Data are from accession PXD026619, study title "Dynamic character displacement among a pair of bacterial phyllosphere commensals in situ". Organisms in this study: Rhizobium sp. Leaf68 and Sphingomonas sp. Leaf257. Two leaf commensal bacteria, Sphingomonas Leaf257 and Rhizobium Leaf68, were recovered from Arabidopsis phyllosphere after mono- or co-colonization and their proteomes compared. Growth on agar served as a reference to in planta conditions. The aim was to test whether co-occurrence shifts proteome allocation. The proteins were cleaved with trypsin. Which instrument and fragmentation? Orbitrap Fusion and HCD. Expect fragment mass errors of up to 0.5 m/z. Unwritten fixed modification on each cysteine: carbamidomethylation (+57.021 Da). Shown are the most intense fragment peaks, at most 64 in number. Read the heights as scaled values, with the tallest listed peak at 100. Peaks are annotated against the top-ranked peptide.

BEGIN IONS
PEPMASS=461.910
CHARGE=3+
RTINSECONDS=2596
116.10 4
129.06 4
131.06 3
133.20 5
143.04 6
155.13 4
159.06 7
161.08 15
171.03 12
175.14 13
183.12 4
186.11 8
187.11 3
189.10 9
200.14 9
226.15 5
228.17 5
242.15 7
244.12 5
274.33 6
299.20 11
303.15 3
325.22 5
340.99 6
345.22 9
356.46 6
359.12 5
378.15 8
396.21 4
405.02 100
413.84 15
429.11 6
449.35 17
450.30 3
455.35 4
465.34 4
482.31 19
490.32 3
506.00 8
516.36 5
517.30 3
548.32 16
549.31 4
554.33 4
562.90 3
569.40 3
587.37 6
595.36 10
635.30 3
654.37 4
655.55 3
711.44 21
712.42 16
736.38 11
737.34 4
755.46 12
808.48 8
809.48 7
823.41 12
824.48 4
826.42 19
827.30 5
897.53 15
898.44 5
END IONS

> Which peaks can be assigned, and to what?
a2: 161.08
b2-H2O: 171.03
y1: 175.14
b2: 189.10
y2: 274.33
y3: 345.22
y6 2+: 378.15
y7-H2O 2+ or y7-NH3 2+: 405.02
y7 2+: 413.84
y8 2+: 449.35
y4: 482.31
y9 2+: 506.00
y10 2+: 562.90
y5: 595.36
y6: 755.46
y7: 826.42
y7 13C: 827.30
y8: 897.53
y8 13C: 898.44

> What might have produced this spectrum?
TSANLAACIHAVR
Estimated probability: 99%
Runners-up: none

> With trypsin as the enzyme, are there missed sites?
Missed cleavages: none.

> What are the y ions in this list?
y1, y2, y3, y4, y5, y6, y7, y8, y9 and y10.

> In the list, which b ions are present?
b2.

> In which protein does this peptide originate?
Malate synthase G (glcB, A0A7W6JTH1, Sphingomonas kyeonggiensis), residues 403 to 415.